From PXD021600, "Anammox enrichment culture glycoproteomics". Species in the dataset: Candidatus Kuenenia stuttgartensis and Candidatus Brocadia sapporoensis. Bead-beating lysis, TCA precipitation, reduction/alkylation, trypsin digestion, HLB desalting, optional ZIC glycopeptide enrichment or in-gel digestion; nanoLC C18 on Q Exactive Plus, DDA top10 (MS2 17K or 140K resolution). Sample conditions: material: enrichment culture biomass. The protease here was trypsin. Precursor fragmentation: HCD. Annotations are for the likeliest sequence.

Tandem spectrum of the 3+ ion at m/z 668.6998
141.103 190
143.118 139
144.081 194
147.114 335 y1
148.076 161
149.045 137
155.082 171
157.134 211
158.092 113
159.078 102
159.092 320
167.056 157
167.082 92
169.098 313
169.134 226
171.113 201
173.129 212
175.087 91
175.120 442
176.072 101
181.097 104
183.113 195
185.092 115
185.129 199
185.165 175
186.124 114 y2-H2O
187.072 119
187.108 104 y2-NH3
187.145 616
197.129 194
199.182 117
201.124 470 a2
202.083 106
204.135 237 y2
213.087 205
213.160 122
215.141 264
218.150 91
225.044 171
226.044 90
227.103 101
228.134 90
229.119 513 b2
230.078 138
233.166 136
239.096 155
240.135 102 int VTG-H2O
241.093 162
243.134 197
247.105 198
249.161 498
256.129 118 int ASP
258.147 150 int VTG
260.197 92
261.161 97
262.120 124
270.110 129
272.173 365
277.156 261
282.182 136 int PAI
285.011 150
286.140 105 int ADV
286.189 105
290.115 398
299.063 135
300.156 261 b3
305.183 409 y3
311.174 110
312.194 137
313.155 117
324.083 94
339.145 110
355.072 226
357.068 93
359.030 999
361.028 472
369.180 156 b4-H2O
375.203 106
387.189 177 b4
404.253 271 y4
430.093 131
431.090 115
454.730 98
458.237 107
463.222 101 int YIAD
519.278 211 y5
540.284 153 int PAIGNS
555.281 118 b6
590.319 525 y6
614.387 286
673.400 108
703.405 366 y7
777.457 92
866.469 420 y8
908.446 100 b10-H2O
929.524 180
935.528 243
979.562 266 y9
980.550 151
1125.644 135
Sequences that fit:
1) IDASPAIGNSVIYIADVTGK: 0.90
Molecular formula: C89H146N22O30 | Calculated monoisotopic mass: 2003.0575 Da | Bond coverage: 13 of 19 | Source protein: Putative beta-propeller protein YxaL (yxaL, Q1Q044) | Protein positions: 236-255 | Protein's organism: Kuenenia stuttgartiensis | Precursor neutral mass: 2003.078 Da